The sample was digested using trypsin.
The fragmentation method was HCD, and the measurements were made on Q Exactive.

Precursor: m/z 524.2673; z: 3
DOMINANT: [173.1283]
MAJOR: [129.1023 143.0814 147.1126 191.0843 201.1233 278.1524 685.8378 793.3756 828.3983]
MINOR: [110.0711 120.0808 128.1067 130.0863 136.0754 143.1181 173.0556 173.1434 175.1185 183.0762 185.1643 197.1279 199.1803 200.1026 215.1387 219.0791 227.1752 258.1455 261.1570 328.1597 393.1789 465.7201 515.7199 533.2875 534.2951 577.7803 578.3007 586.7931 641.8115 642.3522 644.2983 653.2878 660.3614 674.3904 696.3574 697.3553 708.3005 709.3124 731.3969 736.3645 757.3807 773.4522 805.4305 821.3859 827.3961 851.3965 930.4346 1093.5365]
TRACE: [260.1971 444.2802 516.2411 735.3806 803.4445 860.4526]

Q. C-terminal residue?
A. Residue: lysine (K).

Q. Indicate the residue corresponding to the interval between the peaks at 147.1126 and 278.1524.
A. A gap of 131.0398 fits methionine (M), residue mass 131.0405.

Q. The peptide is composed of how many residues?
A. Residue count: 14.

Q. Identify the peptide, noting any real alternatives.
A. TVAQQIHGTEIDMK (0.99)

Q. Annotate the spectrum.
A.
110.0711: imm H
129.1023: y1-H2O
130.0863: y1-NH3
147.1126: y1
173.1283: a2
201.1233: b2
278.1524: y2
328.1597: int AQQ
393.1789: y3
465.7201: y8^2
577.7803: y10-NH3^2
641.8115: y11-NH3^2
685.8378: y12^2
735.3806: y13^2
793.3756: y7
930.4346: y8